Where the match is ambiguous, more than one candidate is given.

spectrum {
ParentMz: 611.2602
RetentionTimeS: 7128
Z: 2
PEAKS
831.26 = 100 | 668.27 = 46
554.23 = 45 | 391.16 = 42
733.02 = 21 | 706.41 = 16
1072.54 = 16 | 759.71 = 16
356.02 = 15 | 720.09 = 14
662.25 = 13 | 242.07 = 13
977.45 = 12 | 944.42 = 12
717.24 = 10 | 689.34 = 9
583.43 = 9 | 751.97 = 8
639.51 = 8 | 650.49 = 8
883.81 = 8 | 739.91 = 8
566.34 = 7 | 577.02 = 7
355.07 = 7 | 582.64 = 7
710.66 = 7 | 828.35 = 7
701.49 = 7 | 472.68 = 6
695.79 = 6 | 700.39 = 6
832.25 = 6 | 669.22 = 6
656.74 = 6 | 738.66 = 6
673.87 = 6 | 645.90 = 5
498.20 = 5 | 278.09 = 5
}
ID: DEPYYYLQM (99%)
Mass error: -0.1 ppm
Matched intensity: 55%
Bonds covered: 6 of 8
Protein match: Aromatic amino acid aminotransferase C56E4.03 (SPAC56E4.03, O14192)
Residues: 245-253
Protein's organism: Schizosaccharomyces pombe
Observed mass: 1220.506 Da
Interpreted peaks: b6 = 831.26 | b5 = 668.27 | y4 = 554.23 | y3 = 391.16 | b8 = 1072.54 | y7 = 977.45 | b7 = 944.42 | y5 = 717.24 | y5-NH3 = 700.39 | b6 13C = 832.25 | b5 13C = 669.22 | y2 = 278.09

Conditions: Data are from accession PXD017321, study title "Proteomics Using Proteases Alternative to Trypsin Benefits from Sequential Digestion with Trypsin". Sampled organism(s): Schizosaccharomyces pombe OY26. Conditions of this sample: strain: oy26; material: whole cell lysate; extract: in-gel digest with AspN. The proteins had been digested by Asp-N. Spectra were acquired by CID fragmentation; the instrument was LTQ Orbitrap Elite. Fragment masses are of low resolution, good to about 0.5 m/z.